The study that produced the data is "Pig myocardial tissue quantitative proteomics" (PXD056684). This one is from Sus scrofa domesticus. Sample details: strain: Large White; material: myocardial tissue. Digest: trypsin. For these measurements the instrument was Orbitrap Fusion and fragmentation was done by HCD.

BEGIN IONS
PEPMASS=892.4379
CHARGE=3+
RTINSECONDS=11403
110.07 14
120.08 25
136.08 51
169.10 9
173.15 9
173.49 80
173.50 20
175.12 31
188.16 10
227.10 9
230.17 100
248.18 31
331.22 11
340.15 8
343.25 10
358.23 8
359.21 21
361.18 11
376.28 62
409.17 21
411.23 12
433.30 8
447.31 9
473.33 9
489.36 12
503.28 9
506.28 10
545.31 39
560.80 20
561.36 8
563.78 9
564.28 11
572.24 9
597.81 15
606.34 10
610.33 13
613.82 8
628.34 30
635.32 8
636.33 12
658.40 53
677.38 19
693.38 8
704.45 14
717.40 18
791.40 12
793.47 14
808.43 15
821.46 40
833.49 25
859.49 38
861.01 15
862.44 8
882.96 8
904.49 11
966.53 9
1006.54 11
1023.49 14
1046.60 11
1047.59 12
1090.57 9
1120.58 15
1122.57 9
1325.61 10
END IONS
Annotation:
* 175.12 = y1 +R
* 361.18 = y3 +AD
* 628.34 = y6 +PGI
* 791.40 = y7 +Y
* 1023.49 = y9 +TM
* 1325.61 = y13
* 545.31 = b2 +(+229.16)-K(+72.02)D
* 658.40 = b3 +L
* 821.46 = b4 +Y
* 411.23 = b4²⁺
* 1006.54 = b6 +AN
* 1120.58 = b7 +N
* 560.80 = b7²⁺
* 610.33 = b8²⁺ +V
* 793.47 = a4
* 136.08 = immonium Y
* 230.17 = cleaved tag
Potential peptides:
1. (+229.16)-K(+72.02)DLYANNVMSGGTTMYPGIADR | 75%